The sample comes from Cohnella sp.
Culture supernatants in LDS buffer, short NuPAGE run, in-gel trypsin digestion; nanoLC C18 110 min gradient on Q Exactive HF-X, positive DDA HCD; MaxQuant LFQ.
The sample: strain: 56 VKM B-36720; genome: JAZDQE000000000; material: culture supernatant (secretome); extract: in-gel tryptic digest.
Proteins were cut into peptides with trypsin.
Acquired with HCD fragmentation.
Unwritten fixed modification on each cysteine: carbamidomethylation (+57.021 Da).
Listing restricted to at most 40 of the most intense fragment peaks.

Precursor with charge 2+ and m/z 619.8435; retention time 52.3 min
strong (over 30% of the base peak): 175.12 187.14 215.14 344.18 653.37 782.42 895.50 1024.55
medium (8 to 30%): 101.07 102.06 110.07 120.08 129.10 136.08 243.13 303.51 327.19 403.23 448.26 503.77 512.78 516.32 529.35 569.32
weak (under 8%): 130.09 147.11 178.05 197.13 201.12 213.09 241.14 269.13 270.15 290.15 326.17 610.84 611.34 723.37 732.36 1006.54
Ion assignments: 175.12 (y1 +R); 290.15 (y2 +D); 403.23 (y3 +L); 516.32 (y4 +L); 653.37 (y5 +H); 327.19 (y5 2+); 782.42 (y6 +E); 895.50 (y7 +I); 448.26 (y7 2+); 1024.55 (y8 +E); 512.78 (y8 2+); 569.32 (y9 2+ +L); 215.14 (b2 +TL); 344.18 (b3 +E); 723.37 (b6 +IEH); 1006.54 (y8-H2O); 503.77 (y8-H2O 2+); 197.13 (b2-H2O); 326.17 (b3-H2O); 187.14 (a2); 610.84 (prec-H2O 2+); 243.13 (int. LE); 102.06 (imm(E)); 110.07 (imm(H))
Peptide matches:
- TLEIEHLLDR (high)
Modified residues: none | Chemical formula: C54H91N15O18 | Bond coverage: 9 of 9